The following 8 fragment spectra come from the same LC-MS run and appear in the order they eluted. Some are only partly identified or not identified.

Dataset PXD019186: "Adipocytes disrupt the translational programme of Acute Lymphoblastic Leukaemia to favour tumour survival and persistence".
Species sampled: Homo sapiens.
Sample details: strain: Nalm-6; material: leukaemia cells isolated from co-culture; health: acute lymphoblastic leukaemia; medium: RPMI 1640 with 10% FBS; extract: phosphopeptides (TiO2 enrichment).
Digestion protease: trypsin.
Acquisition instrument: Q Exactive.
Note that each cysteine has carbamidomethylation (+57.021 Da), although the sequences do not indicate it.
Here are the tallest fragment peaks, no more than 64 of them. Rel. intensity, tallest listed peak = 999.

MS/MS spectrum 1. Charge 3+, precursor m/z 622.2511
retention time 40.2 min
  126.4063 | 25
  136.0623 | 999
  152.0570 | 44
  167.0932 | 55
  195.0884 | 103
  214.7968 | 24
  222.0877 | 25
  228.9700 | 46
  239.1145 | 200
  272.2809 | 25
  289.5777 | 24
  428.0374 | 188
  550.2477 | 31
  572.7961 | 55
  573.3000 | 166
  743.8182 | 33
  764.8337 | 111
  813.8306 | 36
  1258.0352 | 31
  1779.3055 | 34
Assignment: unknown

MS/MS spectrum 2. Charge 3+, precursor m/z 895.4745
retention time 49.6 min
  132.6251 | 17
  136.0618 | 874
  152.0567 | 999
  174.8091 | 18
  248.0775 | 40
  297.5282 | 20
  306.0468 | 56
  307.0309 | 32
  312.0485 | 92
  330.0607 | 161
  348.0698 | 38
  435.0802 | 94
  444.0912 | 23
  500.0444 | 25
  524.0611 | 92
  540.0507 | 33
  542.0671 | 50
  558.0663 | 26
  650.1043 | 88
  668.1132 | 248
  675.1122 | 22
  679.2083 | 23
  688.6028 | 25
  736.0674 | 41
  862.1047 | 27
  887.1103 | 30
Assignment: unassigned

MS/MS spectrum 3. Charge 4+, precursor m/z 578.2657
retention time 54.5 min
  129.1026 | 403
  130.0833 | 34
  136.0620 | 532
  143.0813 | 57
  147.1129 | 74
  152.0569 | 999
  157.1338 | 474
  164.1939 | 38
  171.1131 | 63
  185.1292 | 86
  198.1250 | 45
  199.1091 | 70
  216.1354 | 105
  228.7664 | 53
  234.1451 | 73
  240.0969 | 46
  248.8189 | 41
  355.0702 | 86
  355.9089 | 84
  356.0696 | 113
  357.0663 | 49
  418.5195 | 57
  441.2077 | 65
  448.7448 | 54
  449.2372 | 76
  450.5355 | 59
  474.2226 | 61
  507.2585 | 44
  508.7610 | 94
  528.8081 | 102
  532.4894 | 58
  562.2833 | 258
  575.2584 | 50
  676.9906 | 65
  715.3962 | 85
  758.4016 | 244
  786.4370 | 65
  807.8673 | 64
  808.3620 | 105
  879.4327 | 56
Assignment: ALPTSKPEGS[+79.9663]LHSS[+79.9663]PVGPSSSK [very weak] / ALPTSKPEGSLHS[+79.9663]S[+79.9663]PVGPSSSK [very weak] / ALPTS[+79.9663]KPEGSLHSS[+79.9663]PVGPSSSK [very weak] / ALPT[+79.9663]SKPEGSLHSS[+79.9663]PVGPSSSK [very weak]
These differ only in where the modification sits.
Fragment matches for the first candidate:
  129.1026 | 403 <y1-H2O+>
  130.0833 | 34 <unassigned>
  136.0620 | 532 <unassigned>
  143.0813 | 57 <unassigned>
  147.1129 | 74 <y1+>
  152.0569 | 999 <unassigned>
  157.1338 | 474 <a2+>
  164.1939 | 38 <unassigned>
  171.1131 | 63 <unassigned>
  185.1292 | 86 <b2+>
  198.1250 | 45 <unassigned>
  199.1091 | 70 <unassigned>
  216.1354 | 105 <y2-H2O+>
  228.7664 | 53 <unassigned>
  234.1451 | 73 <y2+>
  240.0969 | 46 <unassigned>
  248.8189 | 41 <unassigned>
  355.0702 | 86 <unassigned>
  355.9089 | 84 <unassigned>
  356.0696 | 113 <unassigned>
  357.0663 | 49 <unassigned>
  418.5195 | 57 <unassigned>
  441.2077 | 65 <unassigned>
  448.7448 | 54 <unassigned>
  449.2372 | 76 <unassigned>
  450.5355 | 59 <unassigned>
  474.2226 | 61 <unassigned>
  507.2585 | 44 <unassigned>
  508.7610 | 94 <unassigned>
  528.8081 | 102 <unassigned>
  532.4894 | 58 <unassigned>
  562.2833 | 258 <y6+>
  575.2584 | 50 <y11++>
  676.9906 | 65 <unassigned>
  715.3962 | 85 <unassigned>
  758.4016 | 244 <y8+>
  786.4370 | 65 <unassigned>
  807.8673 | 64 <y16-H3PO4++>
  808.3620 | 105 <y16-H3PO4++ M+1>
  879.4327 | 56 <unassigned>

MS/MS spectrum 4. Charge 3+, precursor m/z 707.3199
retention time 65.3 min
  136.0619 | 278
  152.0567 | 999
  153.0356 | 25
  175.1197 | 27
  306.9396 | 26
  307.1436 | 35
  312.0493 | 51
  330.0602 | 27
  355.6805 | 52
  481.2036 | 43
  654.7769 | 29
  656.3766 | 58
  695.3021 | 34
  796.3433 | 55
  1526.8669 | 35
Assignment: [+42.0106]-MEAADASRSNGSSPEARDAR [weak]
Fragment matches:
  136.0619 | 278 <unassigned>
  152.0567 | 999 <unassigned>
  153.0356 | 25 <unassigned>
  175.1197 | 27 <y1+>
  306.9396 | 26 <unassigned>
  307.1436 | 35 <unassigned>
  312.0493 | 51 <unassigned>
  330.0602 | 27 <unassigned>
  355.6805 | 52 <unassigned>
  481.2036 | 43 <b9++>
  654.7769 | 29 <unassigned>
  656.3766 | 58 <unassigned>
  695.3021 | 34 <unassigned>
  796.3433 | 55 <unassigned>
  1526.8669 | 35 <unassigned>

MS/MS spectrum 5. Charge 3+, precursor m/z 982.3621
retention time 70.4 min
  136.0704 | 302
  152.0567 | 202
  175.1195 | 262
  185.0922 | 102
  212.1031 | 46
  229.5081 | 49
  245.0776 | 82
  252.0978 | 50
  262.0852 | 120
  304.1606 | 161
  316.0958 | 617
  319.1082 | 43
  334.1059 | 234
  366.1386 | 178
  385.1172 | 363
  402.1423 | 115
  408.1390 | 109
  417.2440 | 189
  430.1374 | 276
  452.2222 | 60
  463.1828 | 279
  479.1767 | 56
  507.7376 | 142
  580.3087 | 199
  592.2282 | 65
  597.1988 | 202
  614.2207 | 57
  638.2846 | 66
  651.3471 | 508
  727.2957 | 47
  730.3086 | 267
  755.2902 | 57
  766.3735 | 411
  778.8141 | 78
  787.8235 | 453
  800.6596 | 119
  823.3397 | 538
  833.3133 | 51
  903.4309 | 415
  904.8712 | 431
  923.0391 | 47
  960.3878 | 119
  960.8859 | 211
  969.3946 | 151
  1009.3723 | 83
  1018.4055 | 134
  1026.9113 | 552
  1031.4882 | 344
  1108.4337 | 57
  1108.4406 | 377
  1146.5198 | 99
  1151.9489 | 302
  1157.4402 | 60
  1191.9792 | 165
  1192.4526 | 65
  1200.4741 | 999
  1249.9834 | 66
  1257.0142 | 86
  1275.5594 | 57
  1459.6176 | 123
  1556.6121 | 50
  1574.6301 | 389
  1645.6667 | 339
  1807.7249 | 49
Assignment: EGM[+15.9949]NPSYDEYADS[+79.9663]DEDQHDAYLER [very strong]
Fragment matches:
  136.0704 | 302 <unassigned>
  152.0567 | 202 <unassigned>
  175.1195 | 262 <y1+>
  185.0922 | 102 <internal PS>
  212.1031 | 46 <internal NP>
  229.5081 | 49 <unassigned>
  245.0776 | 82 <internal DE>
  252.0978 | 50 <unassigned>
  262.0852 | 120 <internal M[+15.9949]N>
  304.1606 | 161 <y2+>
  316.0958 | 617 <b3-H2O+>
  319.1082 | 43 <internal GM[+15.9949]N>
  334.1059 | 234 <b3+>
  366.1386 | 178 <unassigned>
  385.1172 | 363 <unassigned>
  402.1423 | 115 <unassigned>
  408.1390 | 109 <internal YDE>
  417.2440 | 189 <y3+>
  430.1374 | 276 <b4-H2O+>
  452.2222 | 60 <y7++>
  463.1828 | 279 <internal PSYD>
  479.1767 | 56 <internal DEYA>
  507.7376 | 142 <y8-NH3++>
  580.3087 | 199 <y4+>
  592.2282 | 65 <internal PSYDE>
  597.1988 | 202 <unassigned>
  614.2207 | 57 <b6-H2O+>
  638.2846 | 66 <y10++>
  651.3471 | 508 <y5+>
  727.2957 | 47 <unassigned>
  730.3086 | 267 <y12-H3PO4++>
  755.2902 | 57 <internal PSYDEY>
  766.3735 | 411 <y6+>
  778.8141 | 78 <unassigned>
  787.8235 | 453 <y13-H3PO4++>
  800.6596 | 119 <unassigned>
  823.3397 | 538 <y14-H3PO4++>
  833.3133 | 51 <unassigned>
  903.4309 | 415 <y7+>
  904.8712 | 431 <y15-H3PO4++>
  923.0391 | 47 <unassigned>
  960.3878 | 119 <unassigned>
  960.8859 | 211 <unassigned>
  969.3946 | 151 <y16-H3PO4++>
  1009.3723 | 83 <y16-H2O++>
  1018.4055 | 134 <unassigned>
  1026.9113 | 552 <y17-H3PO4++>
  1031.4882 | 344 <y8+>
  1108.4337 | 57 <unassigned>
  1108.4406 | 377 <y18-H3PO4++>
  1146.5198 | 99 <y9+>
  1151.9489 | 302 <y19-H3PO4++>
  1157.4402 | 60 <y18++>
  1191.9792 | 165 <unassigned>
  1192.4526 | 65 <unassigned>
  1200.4741 | 999 <y20-H3PO4++>
  1249.9834 | 66 <unassigned>
  1257.0142 | 86 <unassigned>
  1275.5594 | 57 <y10+>
  1459.6176 | 123 <y12-H3PO4+>
  1556.6121 | 50 <unassigned>
  1574.6301 | 389 <y13-H3PO4+>
  1645.6667 | 339 <y14-H3PO4+>
  1807.7249 | 49 <unassigned>

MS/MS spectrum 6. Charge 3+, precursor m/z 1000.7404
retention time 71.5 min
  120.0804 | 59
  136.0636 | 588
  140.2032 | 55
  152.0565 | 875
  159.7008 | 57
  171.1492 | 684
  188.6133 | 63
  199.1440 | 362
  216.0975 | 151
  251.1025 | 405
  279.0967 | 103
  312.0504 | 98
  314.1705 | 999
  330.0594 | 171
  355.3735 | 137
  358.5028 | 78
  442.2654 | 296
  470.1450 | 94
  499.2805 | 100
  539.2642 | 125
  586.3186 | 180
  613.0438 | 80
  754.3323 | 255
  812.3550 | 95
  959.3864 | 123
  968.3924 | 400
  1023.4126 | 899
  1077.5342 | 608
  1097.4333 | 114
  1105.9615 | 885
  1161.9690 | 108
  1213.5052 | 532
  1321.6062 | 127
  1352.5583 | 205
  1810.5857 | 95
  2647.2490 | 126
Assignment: VVDYSQFQES[+79.9663]DDADEDYGRDSGPPTK [strong]
Fragment matches:
  120.0804 | 59 <imm(F)>
  136.0636 | 588 <unassigned>
  140.2032 | 55 <unassigned>
  152.0565 | 875 <unassigned>
  159.7008 | 57 <unassigned>
  171.1492 | 684 <a2+>
  188.6133 | 63 <unassigned>
  199.1440 | 362 <b2+>
  216.0975 | 151 <internal SQ>
  251.1025 | 405 <internal YS>
  279.0967 | 103 <internal DY>
  312.0504 | 98 <unassigned>
  314.1705 | 999 <b3+>
  330.0594 | 171 <unassigned>
  355.3735 | 137 <unassigned>
  358.5028 | 78 <unassigned>
  442.2654 | 296 <y4+>
  470.1450 | 94 <unassigned>
  499.2805 | 100 <y5+>
  539.2642 | 125 <y10++>
  586.3186 | 180 <y6+>
  613.0438 | 80 <unassigned>
  754.3323 | 255 <y14++>
  812.3550 | 95 <unassigned>
  959.3864 | 123 <unassigned>
  968.3924 | 400 <y18-H3PO4++>
  1023.4126 | 899 <unassigned>
  1077.5342 | 608 <y10+>
  1097.4333 | 114 <unassigned>
  1105.9615 | 885 <y20-H3PO4++>
  1161.9690 | 108 <unassigned>
  1213.5052 | 532 <y22-H3PO4++>
  1321.6062 | 127 <y12+>
  1352.5583 | 205 <y24-H3PO4++>
  1810.5857 | 95 <unassigned>
  2647.2490 | 126 <unassigned>

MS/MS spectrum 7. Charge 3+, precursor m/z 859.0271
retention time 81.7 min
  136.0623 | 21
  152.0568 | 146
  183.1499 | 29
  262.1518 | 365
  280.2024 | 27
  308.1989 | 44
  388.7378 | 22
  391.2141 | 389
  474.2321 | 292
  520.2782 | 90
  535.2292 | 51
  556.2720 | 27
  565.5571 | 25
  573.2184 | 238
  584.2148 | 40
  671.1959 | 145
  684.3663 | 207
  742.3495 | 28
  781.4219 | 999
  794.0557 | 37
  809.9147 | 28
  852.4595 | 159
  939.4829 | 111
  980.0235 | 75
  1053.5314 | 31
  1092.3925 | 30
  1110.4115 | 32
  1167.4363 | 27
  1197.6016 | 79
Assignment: not identified

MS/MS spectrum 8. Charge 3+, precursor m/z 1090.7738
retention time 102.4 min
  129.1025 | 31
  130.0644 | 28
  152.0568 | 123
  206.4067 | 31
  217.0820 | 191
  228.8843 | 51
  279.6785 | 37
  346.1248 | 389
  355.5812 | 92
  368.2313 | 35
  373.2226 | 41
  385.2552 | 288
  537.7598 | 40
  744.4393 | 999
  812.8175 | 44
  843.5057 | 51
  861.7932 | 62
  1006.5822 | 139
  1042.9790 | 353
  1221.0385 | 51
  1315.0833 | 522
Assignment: TDEVPAGGS[+79.9663]RS[+79.9663]EAEDEDDEDYVPYVPLR [weak]
Fragment matches:
  129.1025 | 31 <unassigned>
  130.0644 | 28 <unassigned>
  152.0568 | 123 <unassigned>
  206.4067 | 31 <unassigned>
  217.0820 | 191 <b2+>
  228.8843 | 51 <unassigned>
  279.6785 | 37 <unassigned>
  346.1248 | 389 <b3+>
  355.5812 | 92 <unassigned>
  368.2313 | 35 <y3-NH3+>
  373.2226 | 41 <unassigned>
  385.2552 | 288 <y3+>
  537.7598 | 40 <unassigned>
  744.4393 | 999 <y6+>
  812.8175 | 44 <unassigned>
  843.5057 | 51 <y7+>
  861.7932 | 62 <unassigned>
  1006.5822 | 139 <unassigned>
  1042.9790 | 353 <unassigned>
  1221.0385 | 51 <unassigned>
  1315.0833 | 522 <unassigned>